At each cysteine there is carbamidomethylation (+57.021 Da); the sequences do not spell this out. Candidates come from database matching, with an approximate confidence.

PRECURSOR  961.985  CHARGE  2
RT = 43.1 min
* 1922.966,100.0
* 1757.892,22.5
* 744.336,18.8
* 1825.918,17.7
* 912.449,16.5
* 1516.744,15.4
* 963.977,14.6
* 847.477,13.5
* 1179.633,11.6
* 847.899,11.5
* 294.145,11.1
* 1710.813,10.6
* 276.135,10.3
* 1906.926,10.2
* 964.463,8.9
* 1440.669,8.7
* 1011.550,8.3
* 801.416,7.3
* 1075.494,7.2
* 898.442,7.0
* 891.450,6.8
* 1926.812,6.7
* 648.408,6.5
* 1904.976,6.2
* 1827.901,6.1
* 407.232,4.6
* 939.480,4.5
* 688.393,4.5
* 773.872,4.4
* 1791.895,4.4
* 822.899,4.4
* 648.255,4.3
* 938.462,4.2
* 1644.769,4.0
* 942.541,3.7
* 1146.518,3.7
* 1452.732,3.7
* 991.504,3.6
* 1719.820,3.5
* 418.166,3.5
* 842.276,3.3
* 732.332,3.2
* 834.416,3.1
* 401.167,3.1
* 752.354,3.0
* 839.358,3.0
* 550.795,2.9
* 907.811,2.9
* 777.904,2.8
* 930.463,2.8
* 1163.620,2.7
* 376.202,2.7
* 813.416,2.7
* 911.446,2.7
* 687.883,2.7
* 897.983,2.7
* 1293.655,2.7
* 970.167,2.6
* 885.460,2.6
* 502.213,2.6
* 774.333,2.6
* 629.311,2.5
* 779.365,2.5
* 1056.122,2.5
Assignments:
y2 294.145
y3 407.232
y5 648.408
y8 1011.550
y10 1179.633
y13 1452.732
y15 1710.813
b6 629.311
b7 744.336
b10 1075.494
b11 1146.518
b14 1516.744
b16 1757.892
y2-18 276.135
y16-18 1791.895
p 1922.966
Plausible peptides: {"LVEEGTDPAYAEKLIQF": 0.99}
Mods: none | Formula: C88H135N19O29 | Explained intensity: 49% | Cleavages seen: 11 of 16 | Source protein: Ketol-acid reductoisomerase (NADP(+)) (ilvC, P58256) | Protein positions: 240-256 | Order not fixed by the main ion series: L1-V2, G5-T6, P8-A9, K13-L14

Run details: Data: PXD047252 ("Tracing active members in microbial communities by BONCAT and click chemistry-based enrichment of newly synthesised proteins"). Species listed for the study: Saccharomyces cerevisiae and Escherichia coli str. K-12 substr. W3110. Sample details: extract: newly synthesised protein eluate (amino acid-blocked streptavidin beads). The digesting enzyme was trypsin. The experiment used Bruker Daltonics timsTOF series as its mass spectrometer.